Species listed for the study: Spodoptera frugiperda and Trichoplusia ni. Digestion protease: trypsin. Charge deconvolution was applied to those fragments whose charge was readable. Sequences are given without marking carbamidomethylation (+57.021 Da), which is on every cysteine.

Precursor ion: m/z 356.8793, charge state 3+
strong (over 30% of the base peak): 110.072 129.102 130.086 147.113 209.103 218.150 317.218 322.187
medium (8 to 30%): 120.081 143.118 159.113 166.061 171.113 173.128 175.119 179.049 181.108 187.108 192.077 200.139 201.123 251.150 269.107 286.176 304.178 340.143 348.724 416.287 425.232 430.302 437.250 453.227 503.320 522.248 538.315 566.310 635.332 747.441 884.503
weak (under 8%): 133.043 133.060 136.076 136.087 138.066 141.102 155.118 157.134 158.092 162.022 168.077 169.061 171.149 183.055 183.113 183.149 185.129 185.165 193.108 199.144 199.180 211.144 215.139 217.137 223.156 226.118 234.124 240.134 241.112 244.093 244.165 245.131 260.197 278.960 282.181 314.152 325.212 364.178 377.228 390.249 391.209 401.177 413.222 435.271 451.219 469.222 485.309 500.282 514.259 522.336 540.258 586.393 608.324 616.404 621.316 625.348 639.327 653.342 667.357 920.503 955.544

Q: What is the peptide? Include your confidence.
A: LAHMLSVVAK
Certainty: firm

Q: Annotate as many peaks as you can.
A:
- y1, 147.113
- y2, 218.150
- b3, 322.187
- y1-H2O, 129.102
- imm(H), 110.072
- y3, 317.218
- y1-NH3, 130.086
- internal AH, 209.103
- internal AHM, 340.143
- b4, 453.227
- a5, 538.315
- y3++, 159.113
- y2-H2O, 200.139
- internal AH-CO, 181.108
- internal SV, 187.108
- y7, 747.441
- y5, 503.320
- internal HM, 269.107
- internal VA-CO, 143.118
- b6-H2O, 635.332
- y4, 416.287
- a4, 425.232
- y8, 884.503
- internal SVV, 286.176
- b3-H2O, 304.178
- b5, 566.310
- y2-NH3, 201.123
- internal VA, 171.113
- y6, 616.404
- b6, 653.342
- internal VV-CO, 171.149
- internal VV, 199.144
- a2, 157.134
- a6, 625.348
- y5-H2O, 485.309
- internal ML-CO, 217.137
- y9, 955.544
- b2, 185.129
- internal HMLS, 469.222
- internal HM-CO, 241.112
- internal ML, 245.131

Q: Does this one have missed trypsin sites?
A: Missed cleavages: none.

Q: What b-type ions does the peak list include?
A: b2, b3, b4, b5 and b6.

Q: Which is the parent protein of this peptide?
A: Exportin-2 (LOC118277549, A0A9R0EWW2, Spodoptera frugiperda), residues 595 to 604; it is shared, with other genes numbering 1.